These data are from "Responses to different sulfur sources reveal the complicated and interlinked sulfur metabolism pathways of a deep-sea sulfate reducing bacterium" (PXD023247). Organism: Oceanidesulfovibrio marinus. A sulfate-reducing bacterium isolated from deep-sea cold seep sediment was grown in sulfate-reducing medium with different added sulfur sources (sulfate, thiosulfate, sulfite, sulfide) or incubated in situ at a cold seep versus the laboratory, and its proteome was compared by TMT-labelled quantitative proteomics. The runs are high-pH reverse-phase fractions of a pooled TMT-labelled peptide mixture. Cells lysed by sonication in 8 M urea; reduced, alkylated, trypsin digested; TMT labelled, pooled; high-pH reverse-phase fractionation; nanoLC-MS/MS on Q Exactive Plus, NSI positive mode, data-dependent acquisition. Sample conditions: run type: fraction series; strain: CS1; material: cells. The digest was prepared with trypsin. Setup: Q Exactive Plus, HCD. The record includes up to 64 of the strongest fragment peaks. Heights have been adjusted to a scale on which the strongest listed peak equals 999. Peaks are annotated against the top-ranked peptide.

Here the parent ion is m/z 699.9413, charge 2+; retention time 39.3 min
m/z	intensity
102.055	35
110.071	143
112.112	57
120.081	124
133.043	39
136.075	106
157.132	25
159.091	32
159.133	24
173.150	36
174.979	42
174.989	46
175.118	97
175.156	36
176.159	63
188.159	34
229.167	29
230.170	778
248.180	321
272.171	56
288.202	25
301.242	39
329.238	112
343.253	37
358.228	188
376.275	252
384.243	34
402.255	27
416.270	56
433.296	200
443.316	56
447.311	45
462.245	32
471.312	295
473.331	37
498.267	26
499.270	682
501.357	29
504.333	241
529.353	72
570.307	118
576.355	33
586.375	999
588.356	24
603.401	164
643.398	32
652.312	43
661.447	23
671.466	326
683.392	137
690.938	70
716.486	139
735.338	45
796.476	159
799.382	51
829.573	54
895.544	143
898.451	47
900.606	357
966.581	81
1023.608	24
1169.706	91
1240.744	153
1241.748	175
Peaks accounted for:
376.275	y1
433.296	y2
504.333	y3
603.401	y4
716.486	y5
829.573	y6
900.606	y7
384.243	b2
499.270	b3
570.307	b4
683.392	b5
796.476	b6
895.544	b7
966.581	b8
1023.608	b9
416.270	y2-NH3
586.375	y4-NH3
690.938	p-H2O^2+
230.170	intact tag
Suggested sequence: (+229.16)-PGDALLVAGK(+229.16)
Assignment confidence: firm, 99%
Other possibilities: none found
Mods: a TMT 6/10/11-plex tag on the N-terminus and a TMT 6/10/11-plex tag on K10; Formula: C58[13C]8H113N13[15N]2O17; Monoisotopic mass: 1397.8648 Da; Precursor mass error: +2.3 ppm; Explained intensity: 58%; Bond coverage: 8 of 9; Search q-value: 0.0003; Organism: Oceanidesulfovibrio marinus; Residues whose order the peaks leave open: P1-G2